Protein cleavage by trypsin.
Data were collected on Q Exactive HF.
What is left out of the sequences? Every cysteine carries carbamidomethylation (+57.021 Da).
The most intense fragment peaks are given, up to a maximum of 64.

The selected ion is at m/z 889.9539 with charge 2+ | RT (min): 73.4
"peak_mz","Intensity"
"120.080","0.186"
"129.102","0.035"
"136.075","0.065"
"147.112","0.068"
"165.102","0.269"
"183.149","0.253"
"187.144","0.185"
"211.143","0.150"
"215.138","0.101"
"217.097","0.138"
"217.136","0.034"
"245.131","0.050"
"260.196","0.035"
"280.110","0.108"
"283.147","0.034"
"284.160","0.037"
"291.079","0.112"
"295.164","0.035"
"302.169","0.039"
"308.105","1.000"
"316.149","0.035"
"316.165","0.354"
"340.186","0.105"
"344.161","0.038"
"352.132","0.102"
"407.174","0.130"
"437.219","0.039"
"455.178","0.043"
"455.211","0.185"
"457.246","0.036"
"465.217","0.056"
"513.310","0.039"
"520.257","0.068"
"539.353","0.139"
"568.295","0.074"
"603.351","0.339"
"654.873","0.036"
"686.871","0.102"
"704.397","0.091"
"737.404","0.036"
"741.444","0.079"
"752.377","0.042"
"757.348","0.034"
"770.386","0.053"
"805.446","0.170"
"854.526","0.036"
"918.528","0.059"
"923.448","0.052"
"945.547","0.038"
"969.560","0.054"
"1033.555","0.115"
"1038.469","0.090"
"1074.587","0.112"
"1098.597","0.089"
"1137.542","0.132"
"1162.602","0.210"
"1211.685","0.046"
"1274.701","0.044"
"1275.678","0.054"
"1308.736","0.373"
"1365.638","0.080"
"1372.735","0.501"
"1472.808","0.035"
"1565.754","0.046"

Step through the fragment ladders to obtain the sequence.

The precursor has m/z 889.9539 and charge 2+, which gives a neutral mass of 1777.893 Da.

y series | from C-terminus | start H2O + H+ (19.018):
y1 147.112: +128.094 = K
y2 260.196: +113.084 = L/I
y 603.351: +343.155 = a gap (residues unknown)
y 704.397: +101.046 = T
y 805.446: +101.049 = T
y 918.528: +113.082 = L/I
y 1033.555: +115.027 = D
y 1162.602: +129.047 = E
y 1275.678: +113.076 = L/I
y 1372.735: +97.057 = P
Gap from the last y ion to MH+: 406.17 = a gap (residues unknown)

b series, read from the N-terminus, starting from a proton (1.007):
b2 308.105: +307.098 = a gap, perhaps C(+57.02) + F
b3 407.174: +99.069 = V

Putting the steps together: <307.098>VPLEDLTT<343.155>LK. This is not a full sequence. L = Leu or Ile.

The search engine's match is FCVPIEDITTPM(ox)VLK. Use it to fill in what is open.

307.098: FC(cam), 307.099 by calculation
343.155: PM(ox)V, 343.157 by calculation
The whole peptide comes to 1777.899 Da, against 1777.893 measured.

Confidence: near certain, 99%
Ion assignments:
147.112: y1
260.196: y2
603.351: y5
704.397: y6
805.446: y7
918.528: y8
1033.555: y9
1162.602: y10
1275.678: y11
1372.735: y12
686.871: y12++
308.105: b2
407.174: b3
129.102: y1-H2O
539.353: y5-CH4SO
741.444: y7-CH4SO
854.526: y8-CH4SO
969.560: y9-CH4SO
1098.597: y10-CH4SO
1211.685: y11-CH4SO
1308.736: y12-CH4SO
654.873: y12-CH4SO++
280.110: a2
183.149: internal-PI-CO
187.144: internal-IT-CO
211.143: internal-PI
215.138: internal-IT
340.186: internal-PIE
344.161: internal-PM(ox)V
455.211: internal-PIED
457.246: internal-PM(ox)VL
568.295: internal-PIEDI
120.080: Imm-F